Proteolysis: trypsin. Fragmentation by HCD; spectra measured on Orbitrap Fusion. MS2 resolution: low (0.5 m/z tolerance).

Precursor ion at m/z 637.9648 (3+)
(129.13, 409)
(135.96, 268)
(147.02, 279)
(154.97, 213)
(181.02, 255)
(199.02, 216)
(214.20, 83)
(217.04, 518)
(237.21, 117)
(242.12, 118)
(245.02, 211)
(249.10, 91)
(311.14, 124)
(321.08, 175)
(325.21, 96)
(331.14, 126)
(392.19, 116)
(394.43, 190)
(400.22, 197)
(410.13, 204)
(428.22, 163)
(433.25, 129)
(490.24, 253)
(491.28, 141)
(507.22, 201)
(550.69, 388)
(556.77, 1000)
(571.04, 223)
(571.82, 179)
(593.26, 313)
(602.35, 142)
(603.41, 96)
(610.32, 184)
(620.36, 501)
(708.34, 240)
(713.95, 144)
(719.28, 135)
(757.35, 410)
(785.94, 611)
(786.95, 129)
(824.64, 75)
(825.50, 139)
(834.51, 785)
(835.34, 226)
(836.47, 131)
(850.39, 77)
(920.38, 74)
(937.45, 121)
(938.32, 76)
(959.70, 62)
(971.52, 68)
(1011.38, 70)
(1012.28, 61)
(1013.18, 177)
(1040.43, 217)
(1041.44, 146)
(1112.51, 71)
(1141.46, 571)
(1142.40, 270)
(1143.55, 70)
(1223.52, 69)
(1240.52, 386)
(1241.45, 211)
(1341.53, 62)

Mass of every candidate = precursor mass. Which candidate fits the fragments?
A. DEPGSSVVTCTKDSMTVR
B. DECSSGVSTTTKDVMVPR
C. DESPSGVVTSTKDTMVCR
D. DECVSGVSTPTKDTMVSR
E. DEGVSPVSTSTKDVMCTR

(A)

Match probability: 99%
Fragment matches: 217.04: a2, 245.02: b2, 556.77: y16³⁺, 571.04: y10²⁺, 593.26: y5, 708.34: y6, 713.95: y13²⁺, 757.35: y14²⁺, 785.94: y15²⁺, 825.50: y16-H2O²⁺, 834.51: y16²⁺, 920.38: y8-NH3, 937.45: y8, 938.32: y8 13C, 1040.43: y9, 1041.44: y9 13C, 1141.46: y10, 1142.40: y10 13C, 1223.52: y11-NH3, 1240.52: y11, 1241.45: y11 13C